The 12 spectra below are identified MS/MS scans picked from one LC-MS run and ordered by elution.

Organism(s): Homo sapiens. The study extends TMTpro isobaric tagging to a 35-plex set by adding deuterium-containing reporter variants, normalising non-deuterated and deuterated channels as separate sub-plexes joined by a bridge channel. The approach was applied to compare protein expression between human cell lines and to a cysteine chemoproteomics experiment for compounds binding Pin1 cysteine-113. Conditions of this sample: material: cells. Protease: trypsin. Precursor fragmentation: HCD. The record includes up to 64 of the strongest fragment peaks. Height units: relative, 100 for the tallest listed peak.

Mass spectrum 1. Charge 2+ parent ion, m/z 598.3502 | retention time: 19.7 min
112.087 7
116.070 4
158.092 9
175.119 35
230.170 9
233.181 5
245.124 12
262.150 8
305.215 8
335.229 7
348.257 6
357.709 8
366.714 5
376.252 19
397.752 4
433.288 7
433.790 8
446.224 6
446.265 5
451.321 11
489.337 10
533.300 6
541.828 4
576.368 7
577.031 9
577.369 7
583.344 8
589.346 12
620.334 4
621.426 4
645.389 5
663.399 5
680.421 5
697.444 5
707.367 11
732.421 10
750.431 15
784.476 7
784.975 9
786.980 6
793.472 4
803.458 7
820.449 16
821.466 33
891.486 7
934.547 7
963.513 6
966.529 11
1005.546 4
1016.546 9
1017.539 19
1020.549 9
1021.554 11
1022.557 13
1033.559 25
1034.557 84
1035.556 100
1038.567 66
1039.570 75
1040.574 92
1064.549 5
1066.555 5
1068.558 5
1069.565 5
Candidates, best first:
* [+304.2071]-AISSSAISR | 99%
Matched peaks: immonium R-NH3 = 112.087; y1-NH3 = 158.092; y1 = 175.119; y2-NH3 = 245.124; y2 = 262.150; tag ion = 305.215; a1 = 348.257; b1 = 376.252; y4 = 446.265; b2 = 489.337; y5 = 533.300; b3 = 576.368; prec-H2O++ = 589.346; y6 = 620.334; b4-H2O = 645.389; b4 = 663.399; y7 = 707.367; b5-H2O = 732.421; b5 = 750.431; a6 = 793.472; b6-H2O = 803.458; y8 = 820.449; b6 = 821.466; b7 = 934.547

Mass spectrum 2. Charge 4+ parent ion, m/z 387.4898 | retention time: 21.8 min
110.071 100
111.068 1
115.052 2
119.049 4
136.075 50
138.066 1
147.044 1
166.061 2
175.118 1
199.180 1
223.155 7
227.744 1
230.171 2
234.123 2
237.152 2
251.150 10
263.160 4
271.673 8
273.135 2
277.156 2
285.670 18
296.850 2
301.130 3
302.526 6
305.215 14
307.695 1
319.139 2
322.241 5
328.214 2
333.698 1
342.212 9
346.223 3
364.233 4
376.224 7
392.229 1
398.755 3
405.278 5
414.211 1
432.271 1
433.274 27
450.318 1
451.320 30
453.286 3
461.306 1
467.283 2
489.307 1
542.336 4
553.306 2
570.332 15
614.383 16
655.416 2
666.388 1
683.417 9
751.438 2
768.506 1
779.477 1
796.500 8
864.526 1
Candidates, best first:
* [+304.2071]-QHLLHYK[+304.2071] | 99%
Matched peaks: immonium H = 110.071; immonium Y = 136.075; y3+++ = 251.150; internal HY-CO = 273.135; b2-NH3++ = 277.156; b2++ = 285.670; internal HY = 301.130; tag ion = 305.215; y2++ = 307.695; b3-NH3++ = 333.698; b3++ = 342.212; internal HLL = 364.233; y3++ = 376.224; b4++ = 398.755; a1 = 405.278; internal LHY = 414.211; b1 = 433.274; y1 = 451.320; b5++ = 467.283; y5++ = 489.307; a2 = 542.336; b2-NH3 = 553.306; b2 = 570.332; y2 = 614.383; a3 = 655.416; b3-NH3 = 666.388; b3 = 683.417; y3 = 751.438; a4 = 768.506; b4-NH3 = 779.477; b4 = 796.500; y4 = 864.526

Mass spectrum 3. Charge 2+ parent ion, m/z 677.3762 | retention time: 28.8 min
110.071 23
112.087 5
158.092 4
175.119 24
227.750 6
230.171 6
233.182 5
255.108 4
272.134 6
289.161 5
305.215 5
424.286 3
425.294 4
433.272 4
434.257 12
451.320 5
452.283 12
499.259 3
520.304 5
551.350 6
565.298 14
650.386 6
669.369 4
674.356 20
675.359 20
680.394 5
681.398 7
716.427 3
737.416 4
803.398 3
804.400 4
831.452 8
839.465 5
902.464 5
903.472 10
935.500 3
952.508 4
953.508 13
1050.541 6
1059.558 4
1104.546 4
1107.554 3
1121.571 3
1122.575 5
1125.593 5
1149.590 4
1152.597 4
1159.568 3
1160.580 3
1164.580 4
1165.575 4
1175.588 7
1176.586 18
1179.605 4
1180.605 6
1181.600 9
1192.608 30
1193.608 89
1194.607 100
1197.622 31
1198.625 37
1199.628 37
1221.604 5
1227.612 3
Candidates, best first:
* [+304.2071]-FVEGTNINR | 90%
Matched peaks: immonium R-NH3 = 112.087; y1-NH3 = 158.092; y1 = 175.119; y2-NH3 = 272.134; y2 = 289.161; tag ion = 305.215; a1 = 424.286; b1 = 452.283; y4-NH3 = 499.259; b2 = 551.350; y6 = 674.356; b3 = 680.394; b4 = 737.416; y7 = 803.398; y8 = 902.464; b6 = 952.508

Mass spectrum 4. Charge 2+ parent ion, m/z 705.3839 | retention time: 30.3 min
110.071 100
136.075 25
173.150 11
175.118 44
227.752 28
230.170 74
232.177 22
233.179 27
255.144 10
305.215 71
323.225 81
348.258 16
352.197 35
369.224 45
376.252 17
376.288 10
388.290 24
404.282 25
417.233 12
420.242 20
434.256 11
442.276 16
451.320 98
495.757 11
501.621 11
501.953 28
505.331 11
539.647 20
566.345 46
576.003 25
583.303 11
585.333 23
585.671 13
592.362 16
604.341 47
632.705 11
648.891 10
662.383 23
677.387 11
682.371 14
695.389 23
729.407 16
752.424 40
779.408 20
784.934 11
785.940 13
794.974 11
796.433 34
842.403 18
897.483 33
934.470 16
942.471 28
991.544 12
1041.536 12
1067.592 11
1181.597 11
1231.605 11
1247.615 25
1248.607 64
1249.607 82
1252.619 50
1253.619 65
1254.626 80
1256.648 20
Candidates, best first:
* [+304.2071]-AAGMGSYVPPR | 90%
Matched peaks: immonium Y = 136.075; y1 = 175.118; y2-NH3 = 255.144; tag ion = 305.215; a1 = 348.258; y3-NH3 = 352.197; y3 = 369.224; b1 = 376.252; b6 = 779.408; b7 = 942.471; b8 = 1041.536

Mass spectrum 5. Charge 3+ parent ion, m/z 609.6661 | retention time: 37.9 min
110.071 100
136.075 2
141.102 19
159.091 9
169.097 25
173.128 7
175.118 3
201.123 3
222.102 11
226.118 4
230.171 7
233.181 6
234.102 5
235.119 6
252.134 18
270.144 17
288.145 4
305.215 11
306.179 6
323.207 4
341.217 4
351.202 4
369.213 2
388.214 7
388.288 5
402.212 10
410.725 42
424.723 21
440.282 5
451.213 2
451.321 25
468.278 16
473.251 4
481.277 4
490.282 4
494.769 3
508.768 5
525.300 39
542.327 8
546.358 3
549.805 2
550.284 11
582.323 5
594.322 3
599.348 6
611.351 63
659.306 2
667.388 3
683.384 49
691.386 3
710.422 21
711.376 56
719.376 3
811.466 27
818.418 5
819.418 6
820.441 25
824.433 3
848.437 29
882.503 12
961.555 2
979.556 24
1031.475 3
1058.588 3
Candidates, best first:
* [+304.2071]-YGWHPATVC[+57.0215]K[+304.2071] | 99%
Matched peaks: immonium H = 110.071; immonium Y = 136.075; internal PA-CO = 141.102; immonium W = 159.091; internal PA = 169.097; internal TV-CO = 173.128; internal TV = 201.123; internal HP = 235.119; internal PAT-H2O = 252.134; internal PAT = 270.144; tag ion = 305.215; y2++ = 306.179; internal PATV = 369.213; b4++ = 424.723; a1 = 440.282; y1 = 451.321; b1 = 468.278; b5++ = 473.251; y6-H2O++ = 481.277; y6++ = 490.282; b6++ = 508.768; b2 = 525.300; y7-H2O++ = 549.805; b7-H2O++ = 550.284; y2-NH3 = 594.322; y2 = 611.351; a3 = 683.384; y3 = 710.422; b3 = 711.376; y4 = 811.466; a4 = 820.441; b4 = 848.437; y5 = 882.503; y6-H2O = 961.555; y6 = 979.556

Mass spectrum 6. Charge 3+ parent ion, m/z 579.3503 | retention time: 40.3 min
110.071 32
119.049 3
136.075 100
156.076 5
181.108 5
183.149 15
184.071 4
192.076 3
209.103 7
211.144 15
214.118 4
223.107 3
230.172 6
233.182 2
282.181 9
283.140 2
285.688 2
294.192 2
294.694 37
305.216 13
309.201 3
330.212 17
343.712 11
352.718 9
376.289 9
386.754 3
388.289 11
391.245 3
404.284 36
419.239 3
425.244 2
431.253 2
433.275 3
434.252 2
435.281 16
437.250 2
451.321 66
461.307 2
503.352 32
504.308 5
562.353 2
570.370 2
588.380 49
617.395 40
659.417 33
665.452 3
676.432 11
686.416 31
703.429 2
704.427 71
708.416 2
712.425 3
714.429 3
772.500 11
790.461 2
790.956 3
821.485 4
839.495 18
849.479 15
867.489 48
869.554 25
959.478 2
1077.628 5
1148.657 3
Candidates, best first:
* [+304.2071]-VVNSYPLAHK[+304.2071] | 99%
Matched peaks: immonium H = 110.071; immonium Y = 136.075; internal AH-CO = 181.108; internal PL-CO = 183.149; internal AH = 209.103; internal PL = 211.144; internal VN = 214.118; internal PLA = 282.181; y2++ = 294.694; tag ion = 305.216; y3++ = 330.212; a1 = 376.289; y4++ = 386.754; b1 = 404.284; internal PLAH = 419.239; y5++ = 435.281; y1 = 451.321; b2 = 503.352; y2-H2O = 570.370; y2 = 588.380; b3 = 617.395; y3 = 659.417; a4 = 676.432; b4-H2O = 686.416; b4 = 704.427; y4 = 772.500; a5 = 839.495; b5-H2O = 849.479; b5 = 867.489; y5 = 869.554; b7 = 1077.628; b8 = 1148.657

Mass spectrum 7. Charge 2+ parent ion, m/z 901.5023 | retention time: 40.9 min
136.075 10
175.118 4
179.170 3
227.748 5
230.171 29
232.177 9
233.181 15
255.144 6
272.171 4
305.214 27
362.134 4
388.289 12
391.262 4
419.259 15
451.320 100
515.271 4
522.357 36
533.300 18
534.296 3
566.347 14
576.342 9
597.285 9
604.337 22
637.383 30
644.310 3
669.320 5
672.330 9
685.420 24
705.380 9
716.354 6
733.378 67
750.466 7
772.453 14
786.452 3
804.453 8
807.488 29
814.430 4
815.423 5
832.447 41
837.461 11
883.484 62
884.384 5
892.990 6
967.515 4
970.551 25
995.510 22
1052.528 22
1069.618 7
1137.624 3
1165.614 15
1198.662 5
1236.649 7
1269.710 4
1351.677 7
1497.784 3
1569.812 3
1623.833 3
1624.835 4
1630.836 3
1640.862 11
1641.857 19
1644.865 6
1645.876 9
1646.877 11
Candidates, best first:
* [+304.2071]-NNAEVYGIADK[+304.2071] | 99%
Matched peaks: immonium Y = 136.075; tag ion = 305.214; a1 = 391.262; b1 = 419.259; y1 = 451.320; b2 = 533.300; y2 = 566.347; a3 = 576.342; b3 = 604.337; y3 = 637.383; a4 = 705.380; b4-NH3 = 716.354; b4 = 733.378; y4 = 750.466; a5 = 804.453; y5 = 807.488; b5-H2O = 814.430; b5-NH3 = 815.423; b5 = 832.447; prec-NH3++ = 892.990; a6 = 967.515; y6 = 970.551; b6 = 995.510; b7 = 1052.528; y7 = 1069.618; a8 = 1137.624; b8 = 1165.614; y8 = 1198.662; b9 = 1236.649; y9 = 1269.710; b10 = 1351.677

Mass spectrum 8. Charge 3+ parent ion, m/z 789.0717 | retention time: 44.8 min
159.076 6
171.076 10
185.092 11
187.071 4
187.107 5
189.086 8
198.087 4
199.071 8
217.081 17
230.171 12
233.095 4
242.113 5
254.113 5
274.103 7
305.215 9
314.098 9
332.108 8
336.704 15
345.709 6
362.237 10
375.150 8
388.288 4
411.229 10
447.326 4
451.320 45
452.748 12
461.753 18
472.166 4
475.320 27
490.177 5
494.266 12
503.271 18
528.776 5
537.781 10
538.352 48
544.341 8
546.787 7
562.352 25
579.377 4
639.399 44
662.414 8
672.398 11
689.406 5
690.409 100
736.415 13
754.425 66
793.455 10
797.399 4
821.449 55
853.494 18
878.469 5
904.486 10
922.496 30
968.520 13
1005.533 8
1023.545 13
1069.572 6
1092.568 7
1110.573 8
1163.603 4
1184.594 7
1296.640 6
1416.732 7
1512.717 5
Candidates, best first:
* [+304.2071]-GLSQMTTSADTDVDTSK[+304.2071] | 99%
Matched peaks: internal SA = 159.076; internal TS-H2O = 171.076; internal AD = 187.071; internal TS = 189.086; internal DT-H2O = 199.071; internal DT = 217.081; internal MT = 233.095; internal SAD = 274.103; tag ion = 305.215; internal DTD-H2O = 314.098; internal DTD = 332.108; b1 = 362.237; internal TSAD = 375.150; a2 = 447.326; y1 = 451.320; b2 = 475.320; y2 = 538.352; b3-H2O = 544.341; b3 = 562.352; y3 = 639.399; a4 = 662.414; b4-H2O = 672.398; b4 = 690.409; y4-H2O = 736.415; y4 = 754.425; a5 = 793.455; b5 = 821.449; y5 = 853.494; b6-H2O = 904.486; b6 = 922.496; y6 = 968.520; b7-H2O = 1005.533; b7 = 1023.545; y7 = 1069.572; b8-H2O = 1092.568; b8 = 1110.573; b9-H2O = 1163.603; y8 = 1184.594; b10 = 1296.640; b12 = 1512.717

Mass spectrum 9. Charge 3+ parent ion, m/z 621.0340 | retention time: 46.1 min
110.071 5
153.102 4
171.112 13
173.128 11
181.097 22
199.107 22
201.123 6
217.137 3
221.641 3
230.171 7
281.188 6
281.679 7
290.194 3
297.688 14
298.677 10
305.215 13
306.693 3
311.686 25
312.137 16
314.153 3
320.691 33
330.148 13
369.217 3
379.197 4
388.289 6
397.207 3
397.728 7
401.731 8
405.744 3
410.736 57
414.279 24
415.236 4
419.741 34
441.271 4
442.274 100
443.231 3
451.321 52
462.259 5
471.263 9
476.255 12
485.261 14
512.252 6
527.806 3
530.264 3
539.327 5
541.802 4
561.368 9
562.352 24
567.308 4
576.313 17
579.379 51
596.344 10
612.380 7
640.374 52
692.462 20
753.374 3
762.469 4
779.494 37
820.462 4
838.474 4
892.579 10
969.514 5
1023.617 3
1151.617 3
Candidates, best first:
* [+304.2071]-HPTPTMLSIQK[+304.2071] | 99%
Matched peaks: immonium H = 110.071; internal PT-CO = 171.112; internal LS-CO = 173.128; internal PT-H2O = 181.097; internal PT = 199.107; internal LS = 201.123; b1++ = 221.641; y2-NH3++ = 281.679; y2++ = 290.194; tag ion = 305.215; b3-H2O++ = 311.686; internal PTM-H2O = 312.137; b3++ = 320.691; internal PTM = 330.148; b4++ = 369.217; internal PTPT = 397.207; b5-H2O++ = 410.736; a1 = 414.279; b5++ = 419.741; b1 = 442.274; internal PTML = 443.231; y1 = 451.321; b6-H2O++ = 476.255; b6++ = 485.261; internal PTMLS = 530.264; b2 = 539.327; b7++ = 541.802; y2-H2O = 561.368; y2-NH3 = 562.352; b8-H2O++ = 576.313; y2 = 579.379; a3 = 612.380; b3 = 640.374; y3 = 692.462; y4-NH3 = 762.469; y4 = 779.494; b5-H2O = 820.462; b5 = 838.474; y5 = 892.579; b6 = 969.514; y6 = 1023.617; b8-H2O = 1151.617

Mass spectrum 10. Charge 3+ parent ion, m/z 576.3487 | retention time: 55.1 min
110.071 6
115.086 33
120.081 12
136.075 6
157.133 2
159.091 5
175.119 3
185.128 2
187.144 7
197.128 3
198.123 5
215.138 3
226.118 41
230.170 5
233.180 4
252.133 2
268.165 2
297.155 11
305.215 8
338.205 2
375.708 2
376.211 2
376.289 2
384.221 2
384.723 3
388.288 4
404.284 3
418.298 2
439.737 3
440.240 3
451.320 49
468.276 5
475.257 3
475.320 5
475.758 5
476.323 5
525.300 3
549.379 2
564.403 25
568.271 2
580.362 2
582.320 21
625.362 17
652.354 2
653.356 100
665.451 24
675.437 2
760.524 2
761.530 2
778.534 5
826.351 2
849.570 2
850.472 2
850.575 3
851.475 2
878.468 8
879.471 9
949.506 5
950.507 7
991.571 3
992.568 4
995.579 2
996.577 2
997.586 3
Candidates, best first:
* [+304.2071]-YGGAPQALTLK[+304.2071] | 99%
Matched peaks: immonium Y = 136.075; internal AL-CO = 157.133; internal AL = 185.128; internal LT-CO = 187.144; internal LT-H2O = 197.128; internal PQ-CO = 198.123; internal LT = 215.138; internal PQ = 226.118; internal APQ = 297.155; tag ion = 305.215; y1 = 451.320; b1 = 468.276; b2 = 525.300; y2 = 564.403; b3 = 582.320; a4 = 625.362; b4 = 653.356; y3 = 665.451; y4-H2O = 760.524; y4 = 778.534; y5 = 849.570; a6 = 850.472; b6 = 878.468; b6 isotope = 879.471; b7 = 949.506

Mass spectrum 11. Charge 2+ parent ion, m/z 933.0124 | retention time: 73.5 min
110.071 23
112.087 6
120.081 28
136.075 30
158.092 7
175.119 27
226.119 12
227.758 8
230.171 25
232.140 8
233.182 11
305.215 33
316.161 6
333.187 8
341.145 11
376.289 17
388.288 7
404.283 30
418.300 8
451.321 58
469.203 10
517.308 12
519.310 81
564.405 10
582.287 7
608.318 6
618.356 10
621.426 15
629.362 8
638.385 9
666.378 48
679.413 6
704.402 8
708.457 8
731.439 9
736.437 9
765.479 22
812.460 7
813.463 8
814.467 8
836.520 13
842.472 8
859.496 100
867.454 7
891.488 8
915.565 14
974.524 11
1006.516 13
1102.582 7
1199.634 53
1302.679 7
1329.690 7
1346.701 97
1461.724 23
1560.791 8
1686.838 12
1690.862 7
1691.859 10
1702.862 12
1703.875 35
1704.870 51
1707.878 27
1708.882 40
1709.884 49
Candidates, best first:
* [+304.2071]-VDFPQDQLTALTGR | 99%
Matched peaks: immonium R-NH3 = 112.087; immonium F = 120.081; y1-NH3 = 158.092; y1 = 175.119; internal PQ = 226.119; y2 = 232.140; tag ion = 305.215; y3-NH3 = 316.161; y3 = 333.187; internal PQD = 341.145; a1 = 376.289; b1 = 404.283; internal PQDQ = 469.203; y5 = 517.308; b2 = 519.310; internal PQDQL = 582.287; y6 = 618.356; a3 = 638.385; b3 = 666.378; y7 = 731.439; y8-NH3 = 842.472; y8 = 859.496; b5 = 891.488; y9 = 974.524; b6 = 1006.516; y10 = 1102.582; y11 = 1199.634; y12 = 1346.701; y13 = 1461.724

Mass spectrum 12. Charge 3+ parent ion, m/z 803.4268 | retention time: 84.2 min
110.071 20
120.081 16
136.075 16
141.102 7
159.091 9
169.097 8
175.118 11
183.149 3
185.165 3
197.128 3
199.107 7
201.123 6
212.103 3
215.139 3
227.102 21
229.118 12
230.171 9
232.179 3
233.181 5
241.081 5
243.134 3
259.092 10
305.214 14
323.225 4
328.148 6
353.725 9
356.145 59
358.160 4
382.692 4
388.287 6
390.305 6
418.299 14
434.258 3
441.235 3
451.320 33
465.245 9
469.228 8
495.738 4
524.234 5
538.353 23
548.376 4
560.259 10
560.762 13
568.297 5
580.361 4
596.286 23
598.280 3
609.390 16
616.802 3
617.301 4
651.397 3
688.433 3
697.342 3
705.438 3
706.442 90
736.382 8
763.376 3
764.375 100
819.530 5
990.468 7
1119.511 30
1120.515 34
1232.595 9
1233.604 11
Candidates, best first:
* [+304.2071]-C[+57.0215]MPAPEEIVEELPASK[+304.2071] | 99%
Matched peaks: internal PA-CO = 141.102; internal PA = 169.097; internal PE-CO = 199.107; internal VE-CO = 201.123; internal EI-CO = 215.139; internal PE = 227.102; internal VE = 229.118; internal EE-H2O = 241.081; internal EI = 243.134; internal EE = 259.092; tag ion = 305.214; y4++ = 353.725; internal PEE = 356.145; internal VEE = 358.160; y1 = 451.320; b1 = 465.245; internal PEEI = 469.228; internal PAPEE = 524.234; y2 = 538.353; a2 = 568.297; b2 = 596.286; y3 = 609.390; y4-H2O = 688.433; internal PEEIVE = 697.342; y4 = 706.442; a4 = 736.382; b4 = 764.375; y5 = 819.530; b6 = 990.468; b7 = 1119.511; b7 isotope = 1120.515; b8 = 1232.595; b8 isotope = 1233.604